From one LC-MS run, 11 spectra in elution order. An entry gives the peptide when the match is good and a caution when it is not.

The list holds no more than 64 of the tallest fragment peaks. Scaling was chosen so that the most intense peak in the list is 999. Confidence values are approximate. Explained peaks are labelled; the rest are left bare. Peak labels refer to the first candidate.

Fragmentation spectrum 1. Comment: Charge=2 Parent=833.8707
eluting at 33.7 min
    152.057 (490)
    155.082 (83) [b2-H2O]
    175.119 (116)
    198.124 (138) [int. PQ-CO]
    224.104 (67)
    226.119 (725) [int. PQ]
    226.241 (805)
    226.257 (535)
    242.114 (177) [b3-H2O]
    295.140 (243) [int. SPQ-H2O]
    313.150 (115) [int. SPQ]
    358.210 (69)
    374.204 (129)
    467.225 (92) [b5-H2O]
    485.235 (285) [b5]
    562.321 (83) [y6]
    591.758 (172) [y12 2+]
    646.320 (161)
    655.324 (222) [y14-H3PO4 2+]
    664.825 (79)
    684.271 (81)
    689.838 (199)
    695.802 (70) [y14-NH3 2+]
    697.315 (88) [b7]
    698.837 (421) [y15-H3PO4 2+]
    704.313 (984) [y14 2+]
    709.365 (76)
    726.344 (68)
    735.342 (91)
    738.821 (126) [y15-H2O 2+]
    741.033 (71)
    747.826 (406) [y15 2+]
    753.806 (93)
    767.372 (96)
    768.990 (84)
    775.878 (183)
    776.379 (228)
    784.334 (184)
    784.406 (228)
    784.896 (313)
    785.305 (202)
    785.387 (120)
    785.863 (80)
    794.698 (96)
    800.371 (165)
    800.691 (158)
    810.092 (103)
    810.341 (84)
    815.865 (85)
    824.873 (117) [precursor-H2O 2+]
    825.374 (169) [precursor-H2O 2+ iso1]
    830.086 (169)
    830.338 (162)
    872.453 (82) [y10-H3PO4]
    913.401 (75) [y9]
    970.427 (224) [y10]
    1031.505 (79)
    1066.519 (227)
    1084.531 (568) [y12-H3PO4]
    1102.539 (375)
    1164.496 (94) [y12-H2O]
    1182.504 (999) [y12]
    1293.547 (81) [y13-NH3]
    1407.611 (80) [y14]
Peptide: ATSPQPDGPSS(ph)TGGSLK (tentative); or ATSPQPDGPS(ph)STGGSLK (speculative); or ATSPQPDGPSSTGGS(ph)LK (speculative)
Positional isomers that this scan does not fully resolve.

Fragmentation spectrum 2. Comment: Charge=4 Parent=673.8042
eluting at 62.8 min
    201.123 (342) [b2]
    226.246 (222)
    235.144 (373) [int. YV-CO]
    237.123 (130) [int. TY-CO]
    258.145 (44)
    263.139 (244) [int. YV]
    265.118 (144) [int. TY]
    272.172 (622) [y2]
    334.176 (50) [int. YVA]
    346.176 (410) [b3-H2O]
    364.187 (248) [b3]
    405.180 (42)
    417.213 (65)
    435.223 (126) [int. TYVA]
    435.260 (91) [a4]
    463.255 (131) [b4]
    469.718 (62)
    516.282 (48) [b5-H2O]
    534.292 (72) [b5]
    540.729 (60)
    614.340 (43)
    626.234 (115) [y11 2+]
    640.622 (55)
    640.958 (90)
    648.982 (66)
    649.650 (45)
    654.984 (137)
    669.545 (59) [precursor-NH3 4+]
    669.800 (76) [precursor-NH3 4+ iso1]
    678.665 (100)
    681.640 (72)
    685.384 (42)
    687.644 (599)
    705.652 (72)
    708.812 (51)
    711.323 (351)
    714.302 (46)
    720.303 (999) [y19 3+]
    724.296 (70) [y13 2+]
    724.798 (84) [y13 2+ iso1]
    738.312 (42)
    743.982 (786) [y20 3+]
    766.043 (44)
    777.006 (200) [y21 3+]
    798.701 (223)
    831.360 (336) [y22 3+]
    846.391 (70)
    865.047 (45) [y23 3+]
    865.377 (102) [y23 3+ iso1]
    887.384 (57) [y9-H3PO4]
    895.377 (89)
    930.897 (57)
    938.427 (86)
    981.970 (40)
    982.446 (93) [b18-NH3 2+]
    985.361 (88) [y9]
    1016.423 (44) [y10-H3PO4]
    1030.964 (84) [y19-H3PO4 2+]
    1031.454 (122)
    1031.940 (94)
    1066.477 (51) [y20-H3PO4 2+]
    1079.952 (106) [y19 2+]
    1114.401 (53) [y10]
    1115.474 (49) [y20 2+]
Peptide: VTYVAPPRPPS(ph)PVHEGSEEGSS(ph)PR (fair); or VTYVAPPRPPS(ph)PVHEGSEEGS(ph)SPR (speculative)
Positional isomers that this scan does not fully resolve.

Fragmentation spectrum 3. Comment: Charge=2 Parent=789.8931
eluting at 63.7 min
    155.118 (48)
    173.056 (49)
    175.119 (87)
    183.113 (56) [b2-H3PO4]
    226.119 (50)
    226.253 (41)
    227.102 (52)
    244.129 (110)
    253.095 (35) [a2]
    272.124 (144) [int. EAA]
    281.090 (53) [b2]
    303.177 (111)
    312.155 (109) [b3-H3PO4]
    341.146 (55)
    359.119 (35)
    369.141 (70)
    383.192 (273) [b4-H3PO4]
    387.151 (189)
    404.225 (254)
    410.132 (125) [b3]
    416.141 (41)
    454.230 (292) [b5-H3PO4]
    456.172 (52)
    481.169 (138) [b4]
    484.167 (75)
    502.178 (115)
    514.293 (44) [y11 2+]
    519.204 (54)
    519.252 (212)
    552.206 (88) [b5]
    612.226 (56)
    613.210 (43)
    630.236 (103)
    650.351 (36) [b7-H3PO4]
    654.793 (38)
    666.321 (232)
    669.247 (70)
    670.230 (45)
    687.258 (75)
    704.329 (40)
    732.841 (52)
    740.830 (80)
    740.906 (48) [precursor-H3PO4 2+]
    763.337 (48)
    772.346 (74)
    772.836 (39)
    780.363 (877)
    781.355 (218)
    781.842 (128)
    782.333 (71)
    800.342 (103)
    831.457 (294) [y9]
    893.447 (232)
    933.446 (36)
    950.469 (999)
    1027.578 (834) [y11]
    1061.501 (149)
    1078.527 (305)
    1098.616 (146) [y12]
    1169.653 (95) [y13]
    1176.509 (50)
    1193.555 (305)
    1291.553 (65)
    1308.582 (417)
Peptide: S(ph)IEAAPVPTSSAAVAK (good)

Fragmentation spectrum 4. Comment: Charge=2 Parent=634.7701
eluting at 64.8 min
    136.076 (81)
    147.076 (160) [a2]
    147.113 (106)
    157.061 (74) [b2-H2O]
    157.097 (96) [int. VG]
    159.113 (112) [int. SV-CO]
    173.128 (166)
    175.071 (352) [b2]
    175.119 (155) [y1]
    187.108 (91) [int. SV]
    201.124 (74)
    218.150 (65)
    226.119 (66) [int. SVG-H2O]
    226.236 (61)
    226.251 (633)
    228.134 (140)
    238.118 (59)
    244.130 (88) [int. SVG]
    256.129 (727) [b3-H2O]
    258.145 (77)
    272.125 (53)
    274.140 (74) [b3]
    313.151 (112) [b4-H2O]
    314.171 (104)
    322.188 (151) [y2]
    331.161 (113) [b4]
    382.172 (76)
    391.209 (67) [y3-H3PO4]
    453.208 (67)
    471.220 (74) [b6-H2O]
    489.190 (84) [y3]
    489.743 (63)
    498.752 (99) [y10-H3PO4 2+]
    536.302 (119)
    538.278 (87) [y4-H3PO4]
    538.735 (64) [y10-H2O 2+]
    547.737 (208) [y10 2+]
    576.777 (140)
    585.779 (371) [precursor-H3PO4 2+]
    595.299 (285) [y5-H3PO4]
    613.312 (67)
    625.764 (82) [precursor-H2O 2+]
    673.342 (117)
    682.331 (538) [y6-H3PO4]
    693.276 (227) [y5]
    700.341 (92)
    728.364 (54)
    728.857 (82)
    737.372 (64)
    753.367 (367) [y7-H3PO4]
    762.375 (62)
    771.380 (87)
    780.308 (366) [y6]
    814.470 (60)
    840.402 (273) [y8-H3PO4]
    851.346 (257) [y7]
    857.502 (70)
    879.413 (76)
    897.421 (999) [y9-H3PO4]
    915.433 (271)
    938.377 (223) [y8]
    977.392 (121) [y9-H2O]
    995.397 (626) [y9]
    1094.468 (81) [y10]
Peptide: SSVGSASGFS(ph)FR (firm)

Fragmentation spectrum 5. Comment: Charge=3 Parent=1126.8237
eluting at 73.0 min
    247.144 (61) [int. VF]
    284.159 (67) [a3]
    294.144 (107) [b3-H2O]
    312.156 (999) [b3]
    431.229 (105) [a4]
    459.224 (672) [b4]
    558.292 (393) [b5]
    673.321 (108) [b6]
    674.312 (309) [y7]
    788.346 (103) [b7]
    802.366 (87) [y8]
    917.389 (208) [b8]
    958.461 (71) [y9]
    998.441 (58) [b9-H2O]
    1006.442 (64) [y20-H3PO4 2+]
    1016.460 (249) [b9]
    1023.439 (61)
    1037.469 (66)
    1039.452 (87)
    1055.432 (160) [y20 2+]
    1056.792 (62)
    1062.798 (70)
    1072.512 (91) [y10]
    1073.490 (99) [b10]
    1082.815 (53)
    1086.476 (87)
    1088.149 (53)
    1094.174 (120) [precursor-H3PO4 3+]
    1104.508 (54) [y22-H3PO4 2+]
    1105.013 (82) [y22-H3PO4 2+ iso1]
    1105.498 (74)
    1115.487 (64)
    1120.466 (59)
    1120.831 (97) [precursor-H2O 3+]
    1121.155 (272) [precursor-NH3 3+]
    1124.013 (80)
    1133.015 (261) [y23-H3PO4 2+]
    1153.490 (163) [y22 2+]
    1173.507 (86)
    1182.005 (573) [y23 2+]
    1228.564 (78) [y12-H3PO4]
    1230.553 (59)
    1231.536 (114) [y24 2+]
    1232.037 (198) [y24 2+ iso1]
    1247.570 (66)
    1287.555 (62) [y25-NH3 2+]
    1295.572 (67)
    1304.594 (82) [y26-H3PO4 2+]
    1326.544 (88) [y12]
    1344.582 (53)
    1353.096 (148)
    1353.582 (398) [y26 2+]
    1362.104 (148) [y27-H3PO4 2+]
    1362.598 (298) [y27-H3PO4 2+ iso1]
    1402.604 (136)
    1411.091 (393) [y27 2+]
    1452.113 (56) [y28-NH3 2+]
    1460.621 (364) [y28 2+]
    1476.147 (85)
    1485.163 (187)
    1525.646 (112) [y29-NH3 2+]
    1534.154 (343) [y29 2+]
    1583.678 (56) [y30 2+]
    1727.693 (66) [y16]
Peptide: DPVFVDDEVGPVGSTHGQTDS(ph)SNRQPANQASS (tentative); or DPVFVDDEVGPVGSTHGQTDSS(ph)NRQPANQASS (tentative)
Positional isomers that this scan does not fully resolve.

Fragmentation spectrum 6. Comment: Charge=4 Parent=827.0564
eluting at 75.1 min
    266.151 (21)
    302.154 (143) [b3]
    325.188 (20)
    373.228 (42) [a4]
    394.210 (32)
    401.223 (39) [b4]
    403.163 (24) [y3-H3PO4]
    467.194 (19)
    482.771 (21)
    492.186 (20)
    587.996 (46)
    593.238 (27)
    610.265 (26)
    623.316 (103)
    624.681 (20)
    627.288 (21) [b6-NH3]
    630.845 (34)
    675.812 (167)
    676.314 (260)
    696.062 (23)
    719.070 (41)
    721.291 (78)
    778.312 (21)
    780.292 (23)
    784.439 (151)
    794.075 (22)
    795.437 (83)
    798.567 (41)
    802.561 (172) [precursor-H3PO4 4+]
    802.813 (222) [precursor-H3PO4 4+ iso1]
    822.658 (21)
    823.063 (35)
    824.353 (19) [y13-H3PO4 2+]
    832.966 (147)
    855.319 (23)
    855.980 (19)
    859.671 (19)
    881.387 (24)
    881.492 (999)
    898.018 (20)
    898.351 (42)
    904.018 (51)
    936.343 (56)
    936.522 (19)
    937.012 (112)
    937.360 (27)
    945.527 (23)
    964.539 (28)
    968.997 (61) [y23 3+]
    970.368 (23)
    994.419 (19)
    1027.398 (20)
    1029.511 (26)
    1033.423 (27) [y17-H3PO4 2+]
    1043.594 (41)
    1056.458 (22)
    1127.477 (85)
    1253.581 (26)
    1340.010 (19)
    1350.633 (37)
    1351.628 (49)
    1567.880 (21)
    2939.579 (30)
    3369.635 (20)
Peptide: MGLVNES(ph)DSEDSSEHDKDVDDEKYWS(ph)E (speculative); or MGLVNESDS(ph)EDSSEHDKDVDDEKYWS(ph)E (speculative); or MGLVNESDSEDS(ph)SEHDKDVDDEKYWS(ph)E (speculative)
Positional isomers that this scan does not fully resolve.

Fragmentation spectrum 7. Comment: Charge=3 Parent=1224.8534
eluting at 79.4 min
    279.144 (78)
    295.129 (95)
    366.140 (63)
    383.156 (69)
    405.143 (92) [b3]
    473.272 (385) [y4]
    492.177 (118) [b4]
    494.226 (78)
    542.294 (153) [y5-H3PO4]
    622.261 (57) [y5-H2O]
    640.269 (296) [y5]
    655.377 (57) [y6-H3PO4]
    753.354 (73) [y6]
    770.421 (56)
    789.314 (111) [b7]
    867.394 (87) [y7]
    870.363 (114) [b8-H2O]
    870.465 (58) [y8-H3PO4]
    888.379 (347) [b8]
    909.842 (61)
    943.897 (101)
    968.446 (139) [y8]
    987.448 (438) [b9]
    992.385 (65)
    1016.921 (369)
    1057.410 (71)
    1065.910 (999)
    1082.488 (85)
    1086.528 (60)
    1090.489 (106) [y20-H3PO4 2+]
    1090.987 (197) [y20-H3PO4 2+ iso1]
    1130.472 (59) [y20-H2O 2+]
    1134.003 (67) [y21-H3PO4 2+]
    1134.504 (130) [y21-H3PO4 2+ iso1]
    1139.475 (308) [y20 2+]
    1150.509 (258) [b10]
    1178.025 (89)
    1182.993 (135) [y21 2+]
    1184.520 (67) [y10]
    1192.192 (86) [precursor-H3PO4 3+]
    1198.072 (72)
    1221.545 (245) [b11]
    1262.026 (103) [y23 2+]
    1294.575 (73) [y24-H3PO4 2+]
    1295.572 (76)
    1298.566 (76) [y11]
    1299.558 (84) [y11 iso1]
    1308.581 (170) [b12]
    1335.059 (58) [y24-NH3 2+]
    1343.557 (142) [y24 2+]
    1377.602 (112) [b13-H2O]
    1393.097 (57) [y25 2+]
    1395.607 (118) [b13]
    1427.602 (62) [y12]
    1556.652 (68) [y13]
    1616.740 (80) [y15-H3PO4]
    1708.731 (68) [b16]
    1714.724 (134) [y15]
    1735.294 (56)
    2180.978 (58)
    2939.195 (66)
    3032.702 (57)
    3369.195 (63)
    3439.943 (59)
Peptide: M(ox)EQSPEAVVYASSPSESYGTEENSETNLS(ph)PQTK (firm)

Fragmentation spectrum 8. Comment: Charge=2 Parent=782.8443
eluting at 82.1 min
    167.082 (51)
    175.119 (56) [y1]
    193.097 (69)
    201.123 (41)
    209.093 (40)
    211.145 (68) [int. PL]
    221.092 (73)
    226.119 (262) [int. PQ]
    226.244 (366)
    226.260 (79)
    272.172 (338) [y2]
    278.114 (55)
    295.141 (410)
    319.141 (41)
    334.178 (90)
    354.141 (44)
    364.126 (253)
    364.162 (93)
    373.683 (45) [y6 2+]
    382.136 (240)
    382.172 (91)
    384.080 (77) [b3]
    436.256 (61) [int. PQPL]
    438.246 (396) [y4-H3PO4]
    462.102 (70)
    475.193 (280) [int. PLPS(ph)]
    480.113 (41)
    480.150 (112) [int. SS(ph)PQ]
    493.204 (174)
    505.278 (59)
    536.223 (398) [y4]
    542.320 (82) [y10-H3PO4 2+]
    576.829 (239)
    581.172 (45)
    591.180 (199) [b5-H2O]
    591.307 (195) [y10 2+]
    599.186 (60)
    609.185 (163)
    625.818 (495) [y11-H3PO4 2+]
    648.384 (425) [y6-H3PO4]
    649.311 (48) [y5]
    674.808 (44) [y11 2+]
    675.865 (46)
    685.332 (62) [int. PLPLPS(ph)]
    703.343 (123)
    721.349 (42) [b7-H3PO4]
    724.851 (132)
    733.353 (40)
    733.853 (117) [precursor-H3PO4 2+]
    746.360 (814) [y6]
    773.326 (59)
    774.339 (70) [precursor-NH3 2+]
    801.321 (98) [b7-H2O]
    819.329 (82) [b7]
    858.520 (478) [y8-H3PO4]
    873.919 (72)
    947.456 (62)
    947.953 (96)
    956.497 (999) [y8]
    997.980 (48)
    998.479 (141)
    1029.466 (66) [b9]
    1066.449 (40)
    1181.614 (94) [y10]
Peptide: ESS(ph)PQPLPLPS(ph)PR (firm)

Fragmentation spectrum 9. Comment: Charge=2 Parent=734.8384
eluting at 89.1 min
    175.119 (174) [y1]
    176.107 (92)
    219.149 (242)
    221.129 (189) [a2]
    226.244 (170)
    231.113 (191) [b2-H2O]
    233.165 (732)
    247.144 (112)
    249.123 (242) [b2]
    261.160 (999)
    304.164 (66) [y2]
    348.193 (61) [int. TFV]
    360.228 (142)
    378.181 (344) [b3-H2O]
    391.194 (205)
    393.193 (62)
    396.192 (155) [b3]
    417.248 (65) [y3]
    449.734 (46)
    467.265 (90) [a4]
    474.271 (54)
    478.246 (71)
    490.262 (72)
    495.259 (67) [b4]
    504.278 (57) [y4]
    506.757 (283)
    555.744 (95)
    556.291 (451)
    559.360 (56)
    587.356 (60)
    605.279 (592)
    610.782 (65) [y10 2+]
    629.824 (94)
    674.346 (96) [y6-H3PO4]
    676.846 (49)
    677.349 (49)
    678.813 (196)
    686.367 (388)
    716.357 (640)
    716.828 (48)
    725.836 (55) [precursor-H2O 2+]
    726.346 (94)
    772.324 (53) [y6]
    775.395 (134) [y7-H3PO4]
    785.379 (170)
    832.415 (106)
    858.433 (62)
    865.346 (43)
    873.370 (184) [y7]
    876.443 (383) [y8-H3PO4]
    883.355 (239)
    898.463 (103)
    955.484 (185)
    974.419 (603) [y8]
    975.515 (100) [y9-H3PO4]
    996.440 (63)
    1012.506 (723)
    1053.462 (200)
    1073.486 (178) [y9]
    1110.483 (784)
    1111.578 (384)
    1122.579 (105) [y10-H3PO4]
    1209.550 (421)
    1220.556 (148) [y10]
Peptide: FTFVTTTS(ph)SLER (tentative); or FTFVTTT(ph)SSLER (speculative)
Positional isomers that this scan does not fully resolve.

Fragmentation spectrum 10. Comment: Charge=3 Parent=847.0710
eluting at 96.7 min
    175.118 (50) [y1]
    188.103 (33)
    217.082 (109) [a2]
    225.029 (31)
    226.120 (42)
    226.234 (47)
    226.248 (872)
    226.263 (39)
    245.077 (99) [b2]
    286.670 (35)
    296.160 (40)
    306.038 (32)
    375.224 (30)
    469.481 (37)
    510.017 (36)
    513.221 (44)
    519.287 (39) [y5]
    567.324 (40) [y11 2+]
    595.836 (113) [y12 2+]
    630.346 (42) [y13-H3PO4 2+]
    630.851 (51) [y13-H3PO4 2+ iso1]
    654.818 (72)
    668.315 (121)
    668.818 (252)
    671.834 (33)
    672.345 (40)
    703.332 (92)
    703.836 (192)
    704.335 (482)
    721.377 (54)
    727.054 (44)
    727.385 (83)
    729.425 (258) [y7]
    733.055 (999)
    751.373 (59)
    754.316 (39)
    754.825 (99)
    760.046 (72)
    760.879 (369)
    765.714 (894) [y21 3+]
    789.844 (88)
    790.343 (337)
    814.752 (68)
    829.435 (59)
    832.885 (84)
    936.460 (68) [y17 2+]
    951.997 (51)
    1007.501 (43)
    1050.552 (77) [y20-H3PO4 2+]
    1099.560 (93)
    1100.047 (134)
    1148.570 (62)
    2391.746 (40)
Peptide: DEPPTQVQTWS(ph)GPLGHPITGVSR (good)

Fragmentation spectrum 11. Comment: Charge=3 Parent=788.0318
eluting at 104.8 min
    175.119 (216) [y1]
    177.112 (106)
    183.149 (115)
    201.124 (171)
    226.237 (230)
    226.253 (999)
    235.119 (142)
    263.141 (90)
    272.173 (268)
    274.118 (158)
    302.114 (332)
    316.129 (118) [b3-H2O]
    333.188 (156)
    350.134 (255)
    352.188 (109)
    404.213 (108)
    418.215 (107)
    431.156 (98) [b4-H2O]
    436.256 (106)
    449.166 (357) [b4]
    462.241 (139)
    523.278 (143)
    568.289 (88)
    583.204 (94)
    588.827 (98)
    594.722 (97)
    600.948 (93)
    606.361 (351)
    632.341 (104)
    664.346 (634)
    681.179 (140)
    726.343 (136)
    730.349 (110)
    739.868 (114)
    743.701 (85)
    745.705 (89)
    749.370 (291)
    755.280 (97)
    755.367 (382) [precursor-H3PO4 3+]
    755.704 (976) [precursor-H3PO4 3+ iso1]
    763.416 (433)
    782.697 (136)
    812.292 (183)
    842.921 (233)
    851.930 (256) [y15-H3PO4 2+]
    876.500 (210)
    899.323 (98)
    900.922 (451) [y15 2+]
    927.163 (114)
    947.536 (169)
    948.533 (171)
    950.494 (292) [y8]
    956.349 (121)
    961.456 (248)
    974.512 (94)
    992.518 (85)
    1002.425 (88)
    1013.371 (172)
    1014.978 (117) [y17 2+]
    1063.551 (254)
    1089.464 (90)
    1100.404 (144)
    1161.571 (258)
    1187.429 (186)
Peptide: (ac)-GSFDLPHS(ph)SSFKGESEIFLR (speculative); or (ac)-GSFDLPHSSS(ph)FKGESEIFLR (speculative); or (ac)-GSFDLPHSS(ph)SFKGESEIFLR (speculative)
Positional isomers that this scan does not fully resolve.

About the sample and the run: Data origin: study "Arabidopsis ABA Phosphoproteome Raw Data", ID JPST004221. organism=Arabidopsis thaliana. The study tracks how the Arabidopsis phosphoproteome responds to abscisic acid over time in shoots and roots. Two-week-old wild-type Col-0 seedlings were treated with 50 µM ABA for 0, 15, 30 and 90 min, with three independent biological replicates per condition. Conditions of this sample: strain: Col-0; genotype: wild type; material: root; treatment: abscisic acid (ABA); dose: 50 µM; time: 0 min; extract: phosphopeptide enrichment (HAMMOC). Protease used: trypsin. MS instrument: Q Exactive | fragmentation: HCD.